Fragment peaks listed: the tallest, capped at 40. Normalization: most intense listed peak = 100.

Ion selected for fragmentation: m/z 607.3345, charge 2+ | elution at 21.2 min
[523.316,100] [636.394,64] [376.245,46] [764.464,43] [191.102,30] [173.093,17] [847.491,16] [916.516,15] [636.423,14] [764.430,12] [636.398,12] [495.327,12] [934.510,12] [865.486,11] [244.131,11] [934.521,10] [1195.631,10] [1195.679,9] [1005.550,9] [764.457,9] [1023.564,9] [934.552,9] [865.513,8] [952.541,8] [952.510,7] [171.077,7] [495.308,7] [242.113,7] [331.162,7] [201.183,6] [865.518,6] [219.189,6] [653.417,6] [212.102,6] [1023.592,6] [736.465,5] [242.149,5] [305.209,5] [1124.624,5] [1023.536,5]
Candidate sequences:
1. (itraq8)-AFLQTSATA, 0.99
Modified residues: an iTRAQ 8-plex tag on the N-terminus
Elemental formula: C47[13C]7H88N13[15N]O17
Monoisotopic mass: 1212.6657 Da
Precursor error: -9.3 ppm
Share of listed intensity explained: 61%
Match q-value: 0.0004
Fragment ions: 173.093 y2-H2O, 191.102 y2, 242.149 int LQ, 244.131 y3-H2O, 305.209 tag ion, 331.162 y4-H2O, 376.245 b1, 495.327 a2, 523.316 b2, 636.398 b3, 736.465 a4, 764.464 b4, 847.491 b5-H2O, 865.513 b5, 934.521 b6-H2O, 952.541 b6, 1005.550 b7-H2O, 1023.564 b7, 1124.624 b8

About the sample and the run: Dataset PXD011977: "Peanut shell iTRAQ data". Organism of origin: Arachis hypogaea. Recorded for this sample: run type: fraction series; material: shell; extract: high-pH reversed-phase peptide fraction; itraq channels: mixed treatment conditions. Digestion was done with trypsin. Acquired on TripleTOF 5600.